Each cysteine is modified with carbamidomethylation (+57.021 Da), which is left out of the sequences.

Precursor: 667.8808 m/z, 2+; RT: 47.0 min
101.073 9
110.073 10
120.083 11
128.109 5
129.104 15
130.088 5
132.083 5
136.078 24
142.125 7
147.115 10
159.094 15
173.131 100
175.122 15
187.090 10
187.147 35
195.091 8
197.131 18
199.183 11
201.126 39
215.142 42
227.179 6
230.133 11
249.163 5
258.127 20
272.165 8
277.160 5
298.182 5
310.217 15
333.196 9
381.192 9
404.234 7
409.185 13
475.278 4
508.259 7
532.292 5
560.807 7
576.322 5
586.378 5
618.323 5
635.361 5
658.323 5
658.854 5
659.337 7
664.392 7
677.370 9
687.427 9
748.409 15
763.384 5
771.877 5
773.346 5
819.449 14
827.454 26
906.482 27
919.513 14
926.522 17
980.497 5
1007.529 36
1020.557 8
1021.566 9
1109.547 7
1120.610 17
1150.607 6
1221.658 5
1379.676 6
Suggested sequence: ITITSAATTAAWK (high, 99%)
Bond coverage: 12 of 12 | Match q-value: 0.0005 | From protein: Elongation factor G (fusA, A0A1D2JVD7) | Location: 61-73 | Species: Brochothrix thermosphacta | Termini: one end was not made by the enzyme | Residues the ladder does not order: none
Fragment ions: y1-H2O 129.104, y1-NH3 130.088, y1 147.115, imm. W 159.094, a2 187.147, b2-H2O 197.131, b2 215.142, b3-H2O 310.217, y2 333.196, y3 404.234, y4 475.278, y11^2 560.807, y5 576.322, y6 677.370, y7 748.409, y8 819.449, y9 906.482, y10 1007.529, y11 1120.610, y12 1221.658

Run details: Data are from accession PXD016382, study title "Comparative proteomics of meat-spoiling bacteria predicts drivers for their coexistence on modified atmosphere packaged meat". Recorded for this sample: material: bacterial cells; medium: meat simulation medium; time: exponential growth phase. Proteins were digested with trypsin. The instrument was Q Exactive HF-X, and the fragmentation method was HCD.